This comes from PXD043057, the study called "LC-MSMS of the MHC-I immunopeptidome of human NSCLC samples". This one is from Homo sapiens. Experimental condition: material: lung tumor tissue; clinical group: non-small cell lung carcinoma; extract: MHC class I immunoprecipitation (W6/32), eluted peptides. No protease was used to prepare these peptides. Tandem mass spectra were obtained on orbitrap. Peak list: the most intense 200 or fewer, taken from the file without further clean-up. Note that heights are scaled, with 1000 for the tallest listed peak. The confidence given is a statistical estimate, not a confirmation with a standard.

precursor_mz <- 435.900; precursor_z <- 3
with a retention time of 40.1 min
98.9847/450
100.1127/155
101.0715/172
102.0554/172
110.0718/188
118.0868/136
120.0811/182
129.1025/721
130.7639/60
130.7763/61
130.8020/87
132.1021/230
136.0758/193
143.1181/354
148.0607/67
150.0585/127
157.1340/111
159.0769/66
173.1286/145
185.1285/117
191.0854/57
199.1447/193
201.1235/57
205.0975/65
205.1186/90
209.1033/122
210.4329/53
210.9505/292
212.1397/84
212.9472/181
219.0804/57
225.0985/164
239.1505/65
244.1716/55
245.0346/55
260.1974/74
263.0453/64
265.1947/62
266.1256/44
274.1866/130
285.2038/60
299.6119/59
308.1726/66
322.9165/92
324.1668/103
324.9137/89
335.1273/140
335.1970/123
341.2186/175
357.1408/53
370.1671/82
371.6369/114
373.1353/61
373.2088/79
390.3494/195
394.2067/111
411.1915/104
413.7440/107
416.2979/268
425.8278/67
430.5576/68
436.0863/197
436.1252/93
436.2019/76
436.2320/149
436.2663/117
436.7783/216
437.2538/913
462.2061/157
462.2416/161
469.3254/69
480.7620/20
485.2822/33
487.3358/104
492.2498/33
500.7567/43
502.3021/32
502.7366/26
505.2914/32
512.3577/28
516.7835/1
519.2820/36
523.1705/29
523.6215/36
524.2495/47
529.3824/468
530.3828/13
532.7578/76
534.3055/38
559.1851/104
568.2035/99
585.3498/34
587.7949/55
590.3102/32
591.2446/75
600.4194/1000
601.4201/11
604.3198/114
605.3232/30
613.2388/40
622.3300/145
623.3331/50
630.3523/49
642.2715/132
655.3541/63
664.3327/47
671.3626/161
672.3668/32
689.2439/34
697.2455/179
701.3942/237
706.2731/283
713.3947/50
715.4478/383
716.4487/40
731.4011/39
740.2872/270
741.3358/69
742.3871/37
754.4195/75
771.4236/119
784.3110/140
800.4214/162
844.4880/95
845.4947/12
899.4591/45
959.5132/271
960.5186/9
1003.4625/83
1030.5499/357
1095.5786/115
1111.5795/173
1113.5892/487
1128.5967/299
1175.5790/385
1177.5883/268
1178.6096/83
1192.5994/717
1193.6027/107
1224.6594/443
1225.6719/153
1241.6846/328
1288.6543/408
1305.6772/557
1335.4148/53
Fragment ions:
132.1021,y1 +I
260.1974,y2 +K
416.2979,y3 +R
529.3824,y4 +L
265.1947,y4²⁺
600.4194,y5 +A
715.4478,y6 +D
844.4880,y7 +E
959.5132,y8 +D
1030.5499,y9 +A
1177.5883,y10 +M[+15.9949]
462.2061,b4
591.2446,b5 +E
706.2731,b6 +D
587.7949,b10²⁺
512.3577,y4-NH3
413.7440,y7-H2O²⁺
1113.5892,y10-CH4SO
212.1397,b2-CH4SO
642.2715,b6-CH4SO
689.2439,b6-NH3
1305.6772,parent
469.3254,internal ALRK
102.0554,E immonium
530.3828,y4 M+1
601.4201,y5 M+1
716.4487,y6 M+1
845.4947,y7 M+1
960.5186,y8 M+1
Likeliest peptide: KM[+15.9949]ADEDALRKI, probability 99%
PTMs: oxidation on M2
Formula: C54H96N16O19S
Calculated mass: 1304.6758 Da
Intensity explained: 28%
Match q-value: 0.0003
Protein's organism: Homo sapiens
Neutral mass: 1304.678 Da